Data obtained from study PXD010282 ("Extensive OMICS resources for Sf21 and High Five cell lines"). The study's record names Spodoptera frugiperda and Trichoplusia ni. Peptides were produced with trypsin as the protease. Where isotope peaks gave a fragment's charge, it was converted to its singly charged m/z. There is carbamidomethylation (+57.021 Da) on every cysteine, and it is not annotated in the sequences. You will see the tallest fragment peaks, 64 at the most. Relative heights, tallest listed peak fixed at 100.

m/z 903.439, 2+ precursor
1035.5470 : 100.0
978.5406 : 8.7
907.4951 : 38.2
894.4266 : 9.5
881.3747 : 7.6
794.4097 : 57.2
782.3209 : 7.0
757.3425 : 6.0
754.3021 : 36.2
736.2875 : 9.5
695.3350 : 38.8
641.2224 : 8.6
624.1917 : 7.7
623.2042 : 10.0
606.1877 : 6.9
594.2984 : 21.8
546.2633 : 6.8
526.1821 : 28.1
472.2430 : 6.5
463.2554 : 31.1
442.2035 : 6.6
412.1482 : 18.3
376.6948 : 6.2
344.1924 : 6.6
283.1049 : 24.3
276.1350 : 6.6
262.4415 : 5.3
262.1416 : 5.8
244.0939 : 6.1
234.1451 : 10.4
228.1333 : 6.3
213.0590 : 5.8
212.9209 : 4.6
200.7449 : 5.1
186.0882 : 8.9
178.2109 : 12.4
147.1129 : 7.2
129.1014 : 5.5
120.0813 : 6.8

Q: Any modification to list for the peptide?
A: Modifications to report: none.

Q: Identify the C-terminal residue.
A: Lysine, written K.

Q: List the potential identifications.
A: QGNEDNLGAIVTMTQSK
P(correct): 0.99
Competing matches: none

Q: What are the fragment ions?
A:
147.1129 → y(1)
234.1451 → y(2)
463.2554 → y(4)
594.2984 → y(5)
695.3350 → y(6)
794.4097 → y(7)
907.4951 → y(8)
978.5406 → y(9)
1035.5470 → y(10)
186.0882 → b(2)
129.1014 → y(1)-H2O
344.1924 → y(3)-H2O
283.1049 → b(3)-NH3
412.1482 → b(4)-NH3
526.1821 → b(5)-H2O
641.2224 → b(6)-NH3
754.3021 → b(7)-NH3
881.3747 → b(9)-H2O
894.4266 → precursor-H2O^2+
228.1333 → int NL
244.0939 → int NE

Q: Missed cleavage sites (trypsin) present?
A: None.

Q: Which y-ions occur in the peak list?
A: y1, y2, y4, y5, y6, y7, y8, y9 and y10.

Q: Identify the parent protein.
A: Coiled-coil domain-containing protein 12 (LOC113500480, A0A7E5WA72, Trichoplusia ni), residues 139 to 155.

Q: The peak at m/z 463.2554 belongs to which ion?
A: The peak at m/z 463.2554 is y(4): the last 4 residues (TQSK), charge 1+.